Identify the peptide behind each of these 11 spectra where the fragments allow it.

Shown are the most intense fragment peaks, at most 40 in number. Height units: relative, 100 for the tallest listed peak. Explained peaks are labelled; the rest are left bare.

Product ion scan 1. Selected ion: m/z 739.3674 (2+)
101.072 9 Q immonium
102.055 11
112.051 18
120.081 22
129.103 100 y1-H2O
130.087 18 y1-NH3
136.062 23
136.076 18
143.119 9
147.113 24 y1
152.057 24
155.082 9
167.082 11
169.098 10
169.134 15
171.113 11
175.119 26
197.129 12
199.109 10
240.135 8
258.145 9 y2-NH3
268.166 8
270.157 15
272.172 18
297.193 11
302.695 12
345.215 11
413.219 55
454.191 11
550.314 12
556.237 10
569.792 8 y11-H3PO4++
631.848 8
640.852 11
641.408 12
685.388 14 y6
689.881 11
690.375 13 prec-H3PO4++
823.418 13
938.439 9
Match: KLPGTDT[Phospho]PVDVQK
Match confidence: favoured
Close rivals: KLPGT[Phospho]DTPVDVQK - outside chance

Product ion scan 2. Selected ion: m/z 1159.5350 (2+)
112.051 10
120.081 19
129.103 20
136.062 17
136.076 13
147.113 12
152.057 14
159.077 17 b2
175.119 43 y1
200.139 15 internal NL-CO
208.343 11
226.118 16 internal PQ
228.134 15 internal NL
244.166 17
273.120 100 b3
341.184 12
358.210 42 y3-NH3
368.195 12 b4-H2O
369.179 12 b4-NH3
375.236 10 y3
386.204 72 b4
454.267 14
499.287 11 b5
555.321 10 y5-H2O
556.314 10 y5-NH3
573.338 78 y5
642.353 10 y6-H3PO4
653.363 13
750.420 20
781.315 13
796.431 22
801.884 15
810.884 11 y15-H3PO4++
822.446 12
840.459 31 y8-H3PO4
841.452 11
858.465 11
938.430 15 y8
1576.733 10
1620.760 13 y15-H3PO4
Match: SANLITPQDSSHEPTS[Phospho]PTSLR
Match confidence: probable
Close rivals: none found
Modified residues: phosphorylation on S16
Molecular formula: C93H153N28O39P
Intensity explained: 65%
Order not shown by the fragments: S1-A2, T6-E13, P14-S16, P17-T18, S19-L20

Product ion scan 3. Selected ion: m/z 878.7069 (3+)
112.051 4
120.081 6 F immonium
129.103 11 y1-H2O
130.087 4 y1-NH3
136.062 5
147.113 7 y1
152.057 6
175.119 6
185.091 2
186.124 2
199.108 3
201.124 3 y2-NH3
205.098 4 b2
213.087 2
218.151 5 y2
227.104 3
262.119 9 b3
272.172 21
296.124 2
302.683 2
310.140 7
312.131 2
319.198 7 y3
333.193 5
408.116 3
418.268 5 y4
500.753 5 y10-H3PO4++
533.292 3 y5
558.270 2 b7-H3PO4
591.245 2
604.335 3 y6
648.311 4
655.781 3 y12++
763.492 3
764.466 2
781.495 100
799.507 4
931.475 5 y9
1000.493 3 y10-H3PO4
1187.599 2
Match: FGGVGS[Phospho]AGGLNPETPDS[Phospho]PTEADVTAK
Match confidence: favoured
Close rivals: FGGVGSAGGLNPET[Phospho]PDS[Phospho]PTEADVTAK - outside chance

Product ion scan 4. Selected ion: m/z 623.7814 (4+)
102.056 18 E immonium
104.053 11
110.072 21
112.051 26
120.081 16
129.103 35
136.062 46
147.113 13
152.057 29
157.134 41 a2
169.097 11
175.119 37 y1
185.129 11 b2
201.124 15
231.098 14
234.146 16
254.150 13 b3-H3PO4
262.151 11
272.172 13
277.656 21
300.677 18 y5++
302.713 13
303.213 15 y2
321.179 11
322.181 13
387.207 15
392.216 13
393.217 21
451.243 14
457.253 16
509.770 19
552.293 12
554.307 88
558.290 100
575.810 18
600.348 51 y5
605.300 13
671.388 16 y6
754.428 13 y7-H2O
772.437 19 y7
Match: ALS[Phospho]LASTKGGSS[Phospho]DAENATAPAEKR
Match confidence: outside chance
Close rivals: ALS[Phospho]LASTKGGS[Phospho]SDAENATAPAEKR - outside chance; ALS[Phospho]LAS[Phospho]TKGGSSDAENATAPAEKR - outside chance; ALSLAS[Phospho]TKGGSS[Phospho]DAENATAPAEKR - outside chance

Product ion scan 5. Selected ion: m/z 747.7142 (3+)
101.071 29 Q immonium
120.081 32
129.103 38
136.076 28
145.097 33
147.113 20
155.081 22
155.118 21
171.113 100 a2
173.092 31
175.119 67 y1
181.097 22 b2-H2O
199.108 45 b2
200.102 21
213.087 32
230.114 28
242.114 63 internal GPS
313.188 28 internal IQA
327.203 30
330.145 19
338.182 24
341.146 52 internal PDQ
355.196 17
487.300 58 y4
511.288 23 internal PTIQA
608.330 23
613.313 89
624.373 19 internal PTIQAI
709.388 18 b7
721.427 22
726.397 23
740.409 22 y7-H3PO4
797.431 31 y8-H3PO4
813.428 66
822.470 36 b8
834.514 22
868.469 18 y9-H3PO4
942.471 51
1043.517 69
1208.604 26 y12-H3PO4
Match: TPPTIQAILPDQAGPSS[Phospho]PSKR
Match confidence: favoured
Close rivals: TPPTIQAILPDQAGPS[Phospho]SPSKR - outside chance

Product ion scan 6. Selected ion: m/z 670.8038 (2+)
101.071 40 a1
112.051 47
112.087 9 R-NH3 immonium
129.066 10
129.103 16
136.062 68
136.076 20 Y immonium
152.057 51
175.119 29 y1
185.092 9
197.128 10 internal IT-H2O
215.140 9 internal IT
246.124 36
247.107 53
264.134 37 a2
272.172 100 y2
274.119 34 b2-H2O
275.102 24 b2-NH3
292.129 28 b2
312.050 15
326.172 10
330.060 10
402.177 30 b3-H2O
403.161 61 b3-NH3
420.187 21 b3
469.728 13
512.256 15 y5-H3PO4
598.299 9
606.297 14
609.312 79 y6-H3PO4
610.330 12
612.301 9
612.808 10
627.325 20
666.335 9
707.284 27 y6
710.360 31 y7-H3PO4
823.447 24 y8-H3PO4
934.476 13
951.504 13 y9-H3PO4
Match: QYQITPGNS[Phospho]PR
Match confidence: secure
Close rivals: none found
Modified residues: phosphorylation on S9
Molecular formula: C54H86N17O21P
Intensity explained: 60%
Order not shown by the fragments: Q1-Y2, I4-T5, P6-S9

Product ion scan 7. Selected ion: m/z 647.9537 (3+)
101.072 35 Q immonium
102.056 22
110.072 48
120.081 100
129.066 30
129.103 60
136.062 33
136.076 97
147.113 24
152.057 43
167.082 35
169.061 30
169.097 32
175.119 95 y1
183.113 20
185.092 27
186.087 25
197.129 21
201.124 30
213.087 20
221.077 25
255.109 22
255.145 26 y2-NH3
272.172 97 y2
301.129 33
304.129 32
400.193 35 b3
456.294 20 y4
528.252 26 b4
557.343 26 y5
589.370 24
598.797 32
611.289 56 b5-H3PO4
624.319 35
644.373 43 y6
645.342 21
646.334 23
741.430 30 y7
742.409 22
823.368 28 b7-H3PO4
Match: RQDQT[Phospho]PDIS[Phospho]PSTALPR
Match confidence: secure
Close rivals: none found
Modified residues: phosphorylation on T5 and phosphorylation on S9
Molecular formula: C74H126N24O33P2
Intensity explained: 35%
Order not shown by the fragments: R1-D3, T5-S9, A13-L14

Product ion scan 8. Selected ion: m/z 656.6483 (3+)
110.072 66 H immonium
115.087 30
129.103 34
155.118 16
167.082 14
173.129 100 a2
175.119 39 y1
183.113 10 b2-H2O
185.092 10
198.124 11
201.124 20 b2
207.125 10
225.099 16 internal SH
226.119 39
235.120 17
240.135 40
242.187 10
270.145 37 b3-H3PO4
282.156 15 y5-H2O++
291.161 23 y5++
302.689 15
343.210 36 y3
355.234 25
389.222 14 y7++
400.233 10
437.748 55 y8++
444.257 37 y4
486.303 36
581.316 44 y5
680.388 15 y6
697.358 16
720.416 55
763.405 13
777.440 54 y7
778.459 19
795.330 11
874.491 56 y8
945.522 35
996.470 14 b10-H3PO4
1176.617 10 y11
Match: SIS[Phospho]LSSHSNTPPVHTPAR
Match confidence: uncertain
Close rivals: SISLS[Phospho]SHSNTPPVHTPAR - outside chance; SISLSS[Phospho]HSNTPPVHTPAR - outside chance; S[Phospho]ISLSSHSNTPPVHTPAR - outside chance

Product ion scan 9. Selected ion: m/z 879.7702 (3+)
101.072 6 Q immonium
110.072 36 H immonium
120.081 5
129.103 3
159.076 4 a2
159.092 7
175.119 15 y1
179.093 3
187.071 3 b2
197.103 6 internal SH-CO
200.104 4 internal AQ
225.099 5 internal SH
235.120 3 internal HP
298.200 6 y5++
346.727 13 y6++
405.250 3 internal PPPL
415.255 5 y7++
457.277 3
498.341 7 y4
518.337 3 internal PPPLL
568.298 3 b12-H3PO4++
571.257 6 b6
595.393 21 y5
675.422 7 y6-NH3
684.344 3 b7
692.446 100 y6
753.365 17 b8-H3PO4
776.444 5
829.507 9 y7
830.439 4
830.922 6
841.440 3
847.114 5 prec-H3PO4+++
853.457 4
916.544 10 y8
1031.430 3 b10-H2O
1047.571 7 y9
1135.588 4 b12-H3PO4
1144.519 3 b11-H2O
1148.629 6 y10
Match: DANGGRIS[Phospho]PTLAQQTMSHPPPLLR
Match confidence: secure
Close rivals: none found
Modified residues: phosphorylation on S8
Molecular formula: C109H182N35O37PS
Intensity explained: 88%
Order not shown by the fragments: D1-A2, N3-R6, S8-Q14, P21-L23

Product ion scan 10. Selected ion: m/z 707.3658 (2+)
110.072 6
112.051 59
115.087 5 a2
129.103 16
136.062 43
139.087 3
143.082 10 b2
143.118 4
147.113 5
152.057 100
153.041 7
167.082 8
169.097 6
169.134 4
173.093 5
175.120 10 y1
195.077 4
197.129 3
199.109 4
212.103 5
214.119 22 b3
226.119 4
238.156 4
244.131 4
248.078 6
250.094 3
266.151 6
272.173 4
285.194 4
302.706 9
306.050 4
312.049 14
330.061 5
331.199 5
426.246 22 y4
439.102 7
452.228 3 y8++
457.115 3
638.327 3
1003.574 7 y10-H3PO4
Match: AAAVPTPKAT[Phospho]PPGR
Match confidence: favoured
Close rivals: AAAVPT[Phospho]PKATPPGR - outside chance

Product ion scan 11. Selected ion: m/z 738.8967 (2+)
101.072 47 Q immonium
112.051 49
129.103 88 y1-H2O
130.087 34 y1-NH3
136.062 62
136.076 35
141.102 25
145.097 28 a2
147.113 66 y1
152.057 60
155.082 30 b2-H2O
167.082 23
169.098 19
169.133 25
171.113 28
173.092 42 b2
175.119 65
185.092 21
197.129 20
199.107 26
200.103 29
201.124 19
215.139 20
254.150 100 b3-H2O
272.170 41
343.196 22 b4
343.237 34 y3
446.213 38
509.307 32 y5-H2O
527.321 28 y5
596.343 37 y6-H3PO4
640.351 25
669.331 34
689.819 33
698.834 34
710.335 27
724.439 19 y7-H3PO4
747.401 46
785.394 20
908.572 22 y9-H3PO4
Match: ATVAQALKS[Phospho]PSPVK
Match confidence: probable
Close rivals: none found
Modified residues: phosphorylation on S9
Molecular formula: C62H110N17O22P
Intensity explained: 43%
Order not shown by the fragments: A1-T2, V3-A4, Q5-S9, P10-S11, P12-V13

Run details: Organism: Neurospora crassa. Protein digestion was performed with trypsin. Instrument = Q Exactive.